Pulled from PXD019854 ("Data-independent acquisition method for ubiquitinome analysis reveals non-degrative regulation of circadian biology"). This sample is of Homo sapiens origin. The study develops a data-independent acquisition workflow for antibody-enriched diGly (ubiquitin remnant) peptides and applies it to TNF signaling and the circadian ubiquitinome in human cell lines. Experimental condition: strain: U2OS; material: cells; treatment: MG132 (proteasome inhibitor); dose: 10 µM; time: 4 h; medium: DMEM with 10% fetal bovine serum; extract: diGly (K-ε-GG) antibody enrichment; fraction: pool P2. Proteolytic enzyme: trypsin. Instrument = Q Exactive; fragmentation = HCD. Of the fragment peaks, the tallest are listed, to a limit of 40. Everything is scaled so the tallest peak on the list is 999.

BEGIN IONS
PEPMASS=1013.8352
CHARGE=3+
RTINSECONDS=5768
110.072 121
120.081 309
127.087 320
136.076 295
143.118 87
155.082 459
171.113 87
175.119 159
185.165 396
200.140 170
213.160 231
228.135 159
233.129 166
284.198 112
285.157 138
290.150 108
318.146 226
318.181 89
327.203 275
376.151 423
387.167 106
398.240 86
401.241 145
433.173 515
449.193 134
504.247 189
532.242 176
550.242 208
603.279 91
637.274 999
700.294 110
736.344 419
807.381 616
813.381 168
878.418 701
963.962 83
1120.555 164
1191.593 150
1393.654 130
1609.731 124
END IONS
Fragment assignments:
| m/z | ion |
|---|---|
| 175.119 | y1 +R |
| 449.193 | y3 +NC[+57.0215] |
| 550.242 | y4 +T |
| 637.274 | y5 +S |
| 736.344 | y6 +V |
| 807.381 | y7 +A |
| 878.418 | y8 +A |
| 1120.555 | y9 +K[+114.0429] |
| 1191.593 | y10 +A |
| 1393.654 | y12 +SD |
| 1609.731 | y14 +SE |
| 963.962 | y17^2+ +FGL |
| 155.082 | b2 +GP |
| 318.146 | b3 +Y |
| 433.173 | b4 +D |
| 532.242 | b5 +V |
| 603.279 | b6 +A |
| 700.294 | b7-17 |
| 813.381 | b8-17 |
| 127.087 | a2 |
| 290.150 | a3 |
| 504.247 | a5 |
| 143.118 | internal VA-28 |
| 171.113 | internal VA |
| 200.140 | internal NL-28 |
| 228.135 | internal NL |
| 284.198 | internal LGL |
| 285.157 | internal VAN |
| 318.181 | internal LFG |
| 376.151 | internal PYD |
| 398.240 | internal VANL |
| 120.081 | imm. F |
| 136.076 | imm. Y |
Leading candidate: GPYDVANLGLLFGLSESDAK[+114.0429]AAVSTNC[+57.0215]R - 0.99
PTMs: a diglycine remnant of ubiquitin on K20 and carbamidomethylation on C27 | Elemental formula: C130H207N37O45S | Calculated mass: 3038.4767 Da | Explained intensity: 85% | Cleavages seen: 17 of 27 | Protein's organism: Homo sapiens | Order not shown by the fragments: G1-P2, N7-L11, F12-L14, S15-E16, S17-D18, N26-C27